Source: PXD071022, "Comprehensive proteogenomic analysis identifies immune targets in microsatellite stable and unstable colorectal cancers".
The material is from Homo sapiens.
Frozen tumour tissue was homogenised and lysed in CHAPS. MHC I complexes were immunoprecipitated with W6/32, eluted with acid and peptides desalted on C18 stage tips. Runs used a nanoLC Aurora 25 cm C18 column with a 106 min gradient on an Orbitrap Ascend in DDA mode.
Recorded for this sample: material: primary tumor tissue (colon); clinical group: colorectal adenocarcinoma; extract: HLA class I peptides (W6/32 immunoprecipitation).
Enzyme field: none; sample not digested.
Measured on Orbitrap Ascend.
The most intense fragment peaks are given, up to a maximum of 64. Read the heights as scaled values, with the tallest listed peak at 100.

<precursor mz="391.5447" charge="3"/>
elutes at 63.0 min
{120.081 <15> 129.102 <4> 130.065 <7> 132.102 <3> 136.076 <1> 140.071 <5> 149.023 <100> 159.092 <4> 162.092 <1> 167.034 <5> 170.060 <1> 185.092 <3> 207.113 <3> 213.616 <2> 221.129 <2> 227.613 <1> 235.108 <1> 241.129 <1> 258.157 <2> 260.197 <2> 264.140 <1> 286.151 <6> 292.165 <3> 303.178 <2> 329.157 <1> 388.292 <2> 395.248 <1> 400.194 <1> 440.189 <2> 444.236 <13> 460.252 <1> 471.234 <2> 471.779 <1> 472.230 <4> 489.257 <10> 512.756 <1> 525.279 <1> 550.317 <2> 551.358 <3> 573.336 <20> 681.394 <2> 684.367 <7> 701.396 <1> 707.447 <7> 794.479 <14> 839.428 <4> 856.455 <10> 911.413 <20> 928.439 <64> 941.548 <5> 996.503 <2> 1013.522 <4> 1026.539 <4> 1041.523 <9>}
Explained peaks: y1 at 132.102, y5 at 573.336, y6 at 701.396, y7(2+) at 444.236, b2 at 286.151, b3 at 472.230, b5(2+) at 329.157, b7 at 928.439, b8 at 1041.523, y6-NH3 at 684.367, b3-H2O(2+) at 227.613, b7-NH3 at 911.413, b8-NH3(2+) at 512.756, a2 at 258.157, a8 at 1013.522, immonium W at 159.092
Match: REWQGRDLL (prob. 0.99)
Elemental formula: C51H81N17O15
Calculated mass: 1171.6098 Da
Source protein: GTPase IMAP family member 7 (GIMAP7, Q8NHV1)
Residues: 52-60
Protein's organism: Homo sapiens
Further peaks fit a co-eluting peptide: ETFSGVYKKL/3 at m/z 391.22, with y2 at 260.197, y3 at 388.292, y4 at 551.358, y6 at 707.447, y7 at 794.479, y8 at 941.548